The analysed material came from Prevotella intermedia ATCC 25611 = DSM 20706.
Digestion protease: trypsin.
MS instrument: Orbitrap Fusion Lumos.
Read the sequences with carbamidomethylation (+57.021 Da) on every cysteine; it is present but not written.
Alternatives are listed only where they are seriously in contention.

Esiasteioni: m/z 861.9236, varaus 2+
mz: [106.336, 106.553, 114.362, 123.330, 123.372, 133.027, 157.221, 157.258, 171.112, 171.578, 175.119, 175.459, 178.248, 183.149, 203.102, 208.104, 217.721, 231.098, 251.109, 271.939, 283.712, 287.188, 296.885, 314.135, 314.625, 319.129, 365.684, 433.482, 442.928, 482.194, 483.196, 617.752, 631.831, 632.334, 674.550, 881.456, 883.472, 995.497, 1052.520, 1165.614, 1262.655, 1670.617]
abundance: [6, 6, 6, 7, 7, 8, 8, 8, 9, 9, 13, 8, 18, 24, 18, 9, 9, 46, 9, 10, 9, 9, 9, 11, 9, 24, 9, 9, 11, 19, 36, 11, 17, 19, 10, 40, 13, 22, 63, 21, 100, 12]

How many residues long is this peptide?
The peptide is 15 residues long.

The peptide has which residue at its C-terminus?
The residue is arginine (R).

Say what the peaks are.
175.119: y1
881.456: y7
995.497: y8
1052.520: y9
1165.614: y10
1262.655: y11
631.831: y11(2+)
231.098: b2
314.135: b3-H2O
203.102: a2
171.112: internal IG
632.334: y11(2+) iso1

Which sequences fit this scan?
1) TETEPIGNPTMTLYR, secure, 99%

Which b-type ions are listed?
b2.